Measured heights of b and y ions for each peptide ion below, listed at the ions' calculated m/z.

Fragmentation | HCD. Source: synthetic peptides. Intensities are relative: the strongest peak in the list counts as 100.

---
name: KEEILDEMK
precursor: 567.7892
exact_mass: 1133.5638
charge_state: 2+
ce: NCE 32
moz: [147.113, 258.145, 278.153, 307.181, 387.187, 407.196, 500.271, 522.223, 613.356, 635.307, 728.383, 748.391, 857.425, 877.434, 988.466, 1006.476]
i: [64, 17, 86, 1, 13, 36, 13, 40, 13, 51, 28, 36, 29, 81, 26, 100]
label: ["y1", "b2", "y2", "b5^2", "b3", "y3", "b4", "y4", "b5", "y5", "b6", "y6", "b7", "y7", "b8", "y8"]

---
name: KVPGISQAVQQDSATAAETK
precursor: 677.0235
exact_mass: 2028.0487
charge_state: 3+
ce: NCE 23
moz: [147.113, 228.171, 248.160, 377.203, 391.232, 440.766, 448.240, 495.329, 504.795, 511.243, 519.277, 568.825, 575.273, 620.325, 624.807, 626.338, 660.326, 669.854, 691.362, 705.373, 710.420, 755.897, 767.871, 778.394, 781.457, 880.525, 893.421, 901.450, 1008.584, 1021.480, 1149.538]
i: [5, 47, 15, 4, 34, 29, 13, 31, 24, 11, 17, 23, 33, 33, 10, 14, 4, 13, 25, 12, 8, 7, 15, 44, 45, 51, 78, 100, 16, 50, 29]
label: ["y1", "b2", "y2", "y3", "b8^2", "b9^2", "y4", "b5", "b10^2", "y10^2", "y5", "b11^2", "y11^2", "y6", "y12^2", "b12^2", "y13^2", "b13^2", "y7", "b14^2", "b7", "b15^2", "y15^2", "y8", "b8", "b9", "y9", "y18^2", "b10", "y10", "y11"]

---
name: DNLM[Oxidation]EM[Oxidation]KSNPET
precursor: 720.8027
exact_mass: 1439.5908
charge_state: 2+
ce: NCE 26
moz: [120.066, 230.077, 249.108, 343.161, 346.161, 447.688, 460.204, 476.208, 490.197, 491.204, 547.236, 548.226, 549.726, 596.752, 606.268, 619.239, 661.274, 663.289, 675.331, 766.275, 822.366, 894.370, 951.409, 981.402, 1095.445, 1098.444, 1211.528, 1321.540]
i: [1, 29, 2, 20, 100, 1, 6, 1, 15, 2, 3, 11, 6, 9, 21, 6, 21, 2, 10, 6, 10, 3, 20, 8, 70, 16, 2, 1]
label: ["y1", "b2", "y2", "b3", "y3", "b7^2", "y4", "y8^2", "b4", "b8^2", "y5", "b9^2", "y9^2", "b10^2", "y10^2", "b5", "b11^2", "y11^2", "y6", "b6", "y7", "b7", "y8", "b8", "b9", "y9", "y10", "b11"]

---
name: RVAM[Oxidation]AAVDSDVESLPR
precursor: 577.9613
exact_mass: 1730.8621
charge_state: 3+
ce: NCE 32
moz: [175.119, 237.628, 256.177, 272.172, 273.147, 301.169, 308.665, 327.214, 350.703, 358.200, 385.256, 415.713, 451.733, 459.229, 472.288, 474.249, 516.743, 545.286, 566.277, 601.330, 616.324, 700.399, 715.392, 815.426, 830.419, 902.458, 917.451, 1017.485, 1032.478, 1116.553, 1131.546, 1187.590]
i: [8, 20, 1, 36, 23, 1, 29, 6, 3, 8, 13, 4, 1, 4, 70, 21, 4, 67, 1, 100, 79, 36, 29, 17, 13, 19, 3, 32, 34, 10, 2, 1]
label: ["y1", "b4^2", "b2", "y2", "b5^2", "y5^2", "b6^2", "b3", "y6^2", "b7^2", "y3", "b8^2", "y8^2", "b9^2", "y4", "b4", "b10^2", "b5", "b11^2", "y5", "b6", "y6", "b7", "y7", "b8", "y8", "b9", "y9", "b10", "y10", "b11", "y11"]

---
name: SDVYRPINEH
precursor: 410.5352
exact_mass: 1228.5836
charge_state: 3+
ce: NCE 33
moz: [156.077, 203.066, 285.119, 305.153, 383.204, 399.162, 464.735, 512.246, 514.270, 571.783, 609.299, 718.352, 765.400, 928.464]
i: [100, 18, 4, 1, 4, 7, 21, 2, 14, 5, 11, 2, 3, 5]
label: ["y1", "b2", "y2", "y5^2", "y6^2", "y3", "y7^2", "y4", "y8^2", "y9^2", "y5", "b6", "y6", "y7"]

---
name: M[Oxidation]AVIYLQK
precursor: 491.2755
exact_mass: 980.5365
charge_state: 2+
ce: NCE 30
moz: [147.113, 219.080, 275.171, 318.148, 382.239, 388.255, 431.232, 551.319, 594.296, 664.403, 707.380, 763.471, 834.508]
i: [30, 64, 32, 72, 1, 33, 7, 68, 6, 100, 2, 66, 23]
label: ["y1", "b2", "y2", "b3", "y6^2", "y3", "b4", "y4", "b5", "y5", "b6", "y6", "y7"]

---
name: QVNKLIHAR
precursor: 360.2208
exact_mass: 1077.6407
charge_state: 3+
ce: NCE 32
moz: [175.119, 192.111, 246.156, 248.653, 305.195, 342.177, 383.215, 426.264, 496.299, 583.356, 609.383, 737.478]
i: [49, 33, 47, 4, 1, 2, 100, 4, 68, 2, 39, 5]
label: ["y1", "y3^2", "y2", "y4^2", "y5^2", "b3", "y3", "y7^2", "y4", "b5", "y5", "y6"]

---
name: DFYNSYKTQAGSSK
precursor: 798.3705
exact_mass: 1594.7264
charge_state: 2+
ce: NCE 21
moz: [147.113, 234.145, 263.103, 321.177, 378.198, 426.166, 449.235, 540.209, 577.294, 585.791, 627.241, 667.323, 678.342, 740.857, 806.437, 969.500, 1056.532, 1147.505, 1170.575]
i: [3, 17, 15, 6, 19, 10, 14, 6, 13, 22, 14, 58, 40, 100, 27, 17, 24, 5, 13]
label: ["y1", "y2", "b2", "y3", "y4", "b3", "y5", "b4", "y6", "y11^2", "b5", "y12^2", "y7", "y13^2", "y8", "y9", "y10", "b9", "y11"]

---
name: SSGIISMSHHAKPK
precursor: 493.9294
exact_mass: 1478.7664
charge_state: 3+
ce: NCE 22
moz: [147.113, 175.071, 232.093, 244.166, 345.177, 402.727, 458.261, 468.248, 511.764, 568.306, 624.848, 653.358, 696.874]
i: [2, 24, 8, 4, 16, 2, 4, 9, 31, 100, 10, 92, 10]
label: ["y1", "b2", "b3", "y2", "b4", "y7^2", "b5", "y8^2", "y9^2", "y10^2", "y11^2", "y12^2", "y13^2"]

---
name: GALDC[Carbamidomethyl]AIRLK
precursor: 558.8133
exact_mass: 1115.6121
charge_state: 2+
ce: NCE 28
moz: [129.066, 147.113, 242.150, 260.197, 357.177, 380.729, 416.298, 429.219, 438.242, 494.784, 517.208, 529.382, 530.303, 588.245, 600.419, 701.329, 760.450, 857.430, 875.477, 970.514, 988.561]
i: [11, 26, 21, 13, 20, 25, 40, 10, 39, 100, 4, 26, 19, 10, 36, 5, 70, 19, 92, 14, 19]
label: ["b2", "y1", "b3", "y2", "b4", "y6^2", "y3", "b8^2", "y7^2", "y8^2", "b5", "y4", "y9^2", "b6", "y5", "b7", "y6", "b8", "y7", "b9", "y8"]